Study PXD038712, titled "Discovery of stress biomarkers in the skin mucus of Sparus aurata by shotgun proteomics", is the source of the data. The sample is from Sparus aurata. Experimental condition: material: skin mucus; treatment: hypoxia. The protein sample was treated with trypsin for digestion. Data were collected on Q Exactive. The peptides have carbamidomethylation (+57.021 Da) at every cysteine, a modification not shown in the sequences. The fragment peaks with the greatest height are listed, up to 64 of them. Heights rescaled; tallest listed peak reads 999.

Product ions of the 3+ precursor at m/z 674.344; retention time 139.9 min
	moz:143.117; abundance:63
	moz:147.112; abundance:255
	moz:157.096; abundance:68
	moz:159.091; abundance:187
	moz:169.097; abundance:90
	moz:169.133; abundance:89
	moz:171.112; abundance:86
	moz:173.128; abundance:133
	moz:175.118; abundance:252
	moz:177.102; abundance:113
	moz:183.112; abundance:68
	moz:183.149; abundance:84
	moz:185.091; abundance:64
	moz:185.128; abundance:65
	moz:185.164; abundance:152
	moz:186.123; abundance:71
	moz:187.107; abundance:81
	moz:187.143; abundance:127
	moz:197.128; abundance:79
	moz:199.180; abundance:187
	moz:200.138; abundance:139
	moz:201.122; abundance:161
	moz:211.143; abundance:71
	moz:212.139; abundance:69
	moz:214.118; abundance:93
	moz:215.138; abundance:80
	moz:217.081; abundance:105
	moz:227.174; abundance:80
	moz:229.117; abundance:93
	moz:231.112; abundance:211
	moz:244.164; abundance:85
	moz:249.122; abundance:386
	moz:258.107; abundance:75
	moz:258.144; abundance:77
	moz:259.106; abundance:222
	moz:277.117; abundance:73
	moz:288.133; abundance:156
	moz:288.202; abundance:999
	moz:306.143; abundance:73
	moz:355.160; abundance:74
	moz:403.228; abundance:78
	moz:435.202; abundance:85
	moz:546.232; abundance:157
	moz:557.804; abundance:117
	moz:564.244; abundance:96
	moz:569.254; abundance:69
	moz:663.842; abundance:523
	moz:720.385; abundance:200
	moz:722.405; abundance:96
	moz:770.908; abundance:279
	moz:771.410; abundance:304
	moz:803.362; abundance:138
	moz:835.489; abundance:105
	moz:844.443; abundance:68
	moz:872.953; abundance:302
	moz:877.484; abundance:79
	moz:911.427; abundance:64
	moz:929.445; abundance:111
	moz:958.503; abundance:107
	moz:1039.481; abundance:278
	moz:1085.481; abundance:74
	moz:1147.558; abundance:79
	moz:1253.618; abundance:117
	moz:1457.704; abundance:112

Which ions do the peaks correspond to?
y1 +R 175.118, y2 +I 288.202, y3 +D 403.228, y8 958.503, y9++ +R 557.804, y11++ +PD 663.842, y12++ +I 720.385, y13++ +T 770.908, y14++ +F 844.443, y15++ +G 872.953, b2 +EF 277.117, b2-H2O 259.106, b5-H2O 564.244, a2 249.122, a3 306.143, internal-IP-CO 183.149, internal-TI-CO 187.143, internal-TI-H2O 197.128, internal-DI-CO 201.122, internal-IP 211.143, internal-TI 215.138, internal-DI 229.117, y13++ 13C 771.410

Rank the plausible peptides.
EFGFTIPDRPIMVDDIR
Estimated confidence: 99%